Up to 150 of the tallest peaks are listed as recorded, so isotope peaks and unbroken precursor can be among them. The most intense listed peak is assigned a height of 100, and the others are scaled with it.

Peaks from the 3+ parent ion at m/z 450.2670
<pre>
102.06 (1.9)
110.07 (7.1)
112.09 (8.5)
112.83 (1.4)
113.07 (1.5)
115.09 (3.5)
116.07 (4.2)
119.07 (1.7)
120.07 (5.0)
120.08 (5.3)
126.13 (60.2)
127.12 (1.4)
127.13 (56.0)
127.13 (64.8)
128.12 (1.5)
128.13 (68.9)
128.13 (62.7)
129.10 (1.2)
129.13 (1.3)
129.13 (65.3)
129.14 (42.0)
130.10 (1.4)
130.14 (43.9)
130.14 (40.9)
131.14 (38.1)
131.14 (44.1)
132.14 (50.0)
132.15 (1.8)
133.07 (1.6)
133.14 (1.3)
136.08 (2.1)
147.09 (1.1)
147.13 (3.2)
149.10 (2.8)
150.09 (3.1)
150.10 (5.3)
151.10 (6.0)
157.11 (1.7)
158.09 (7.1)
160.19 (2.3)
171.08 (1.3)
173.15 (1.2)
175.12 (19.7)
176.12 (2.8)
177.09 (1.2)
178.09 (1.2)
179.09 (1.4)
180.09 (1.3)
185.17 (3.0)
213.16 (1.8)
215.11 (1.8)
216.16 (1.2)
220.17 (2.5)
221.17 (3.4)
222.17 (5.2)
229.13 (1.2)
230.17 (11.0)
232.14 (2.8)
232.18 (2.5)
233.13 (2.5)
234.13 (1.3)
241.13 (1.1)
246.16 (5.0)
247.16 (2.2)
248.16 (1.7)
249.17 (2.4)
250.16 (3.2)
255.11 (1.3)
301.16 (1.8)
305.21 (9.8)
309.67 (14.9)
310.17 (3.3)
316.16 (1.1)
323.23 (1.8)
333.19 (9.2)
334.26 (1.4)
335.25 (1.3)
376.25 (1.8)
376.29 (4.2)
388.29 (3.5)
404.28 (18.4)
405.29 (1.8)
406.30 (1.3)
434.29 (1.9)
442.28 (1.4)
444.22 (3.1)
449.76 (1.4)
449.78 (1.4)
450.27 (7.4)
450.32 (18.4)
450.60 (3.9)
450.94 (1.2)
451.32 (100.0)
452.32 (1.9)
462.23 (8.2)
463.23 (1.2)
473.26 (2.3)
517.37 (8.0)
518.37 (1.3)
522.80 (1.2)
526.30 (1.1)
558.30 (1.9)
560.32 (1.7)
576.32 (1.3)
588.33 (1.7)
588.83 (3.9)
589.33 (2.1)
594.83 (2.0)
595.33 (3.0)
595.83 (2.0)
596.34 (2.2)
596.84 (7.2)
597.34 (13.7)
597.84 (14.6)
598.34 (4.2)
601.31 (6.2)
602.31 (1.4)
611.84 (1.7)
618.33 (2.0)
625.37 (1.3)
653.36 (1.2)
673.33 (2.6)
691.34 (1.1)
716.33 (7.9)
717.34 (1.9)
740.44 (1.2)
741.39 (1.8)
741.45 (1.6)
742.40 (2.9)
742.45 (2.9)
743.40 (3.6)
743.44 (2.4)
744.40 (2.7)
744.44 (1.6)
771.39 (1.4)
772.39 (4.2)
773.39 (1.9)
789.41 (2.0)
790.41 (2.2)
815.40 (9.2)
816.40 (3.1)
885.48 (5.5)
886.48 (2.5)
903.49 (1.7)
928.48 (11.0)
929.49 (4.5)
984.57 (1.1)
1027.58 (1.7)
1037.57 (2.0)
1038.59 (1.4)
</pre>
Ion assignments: y1 at 175.12; y2 at 232.14; y3 at 333.19; y4 at 462.23; y5 at 618.33; y5 2+ at 309.67; y8 2+ at 473.26; b1 at 404.28; b2 at 517.37; y1-H2O at 157.11; y1-NH3 at 158.09; y2-NH3 at 215.11; y3-NH3 at 316.16; y4-H2O at 444.22; y5-NH3 at 601.31; y5-NH3 2+ at 301.16; y6-NH3 at 716.33; y7-NH3 at 815.40; y8-NH3 at 928.48; a1 at 376.29; precursor 3+ at 450.27; imm E at 102.06; imm R-NH3 at 112.09; intact tag at 305.21; reporter at 126.13; reporter at 127.12; reporter at 127.13; reporter at 127.13; reporter at 128.12; reporter at 128.13; reporter at 128.13; reporter at 129.13; reporter at 129.13; reporter at 129.14; reporter at 130.14; reporter at 130.14; reporter at 131.14; reporter at 131.14; reporter at 132.14; reporter at 132.15; reporter at 133.14; y1 isotope at 176.12; y5 2+ isotope at 310.17; b1 isotope at 405.29; precursor 3+ isotope at 450.60; precursor 3+ 2nd isotope at 450.94; y4 isotope at 463.23; b2 isotope at 518.37; y5-NH3 isotope at 602.31; y6-NH3 isotope at 717.34; y7-NH3 isotope at 816.40; y8-NH3 isotope at 929.49
Putative peptide: [+304.2071]-VIVDRETGR (confidence 99%)
Molecular formula: C51[13C]7H102N16[15N]2O18
Explained intensity: 69%
Cleavages seen: 7 of 8
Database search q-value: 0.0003

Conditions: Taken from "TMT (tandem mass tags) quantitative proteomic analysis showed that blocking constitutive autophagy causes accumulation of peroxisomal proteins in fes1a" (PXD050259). Species: Arabidopsis thaliana. Experimental condition: material: seedlings; medium: MS solid medium. Digestion protease: trypsin. Data were collected with HCD fragmentation on Q Exactive HF.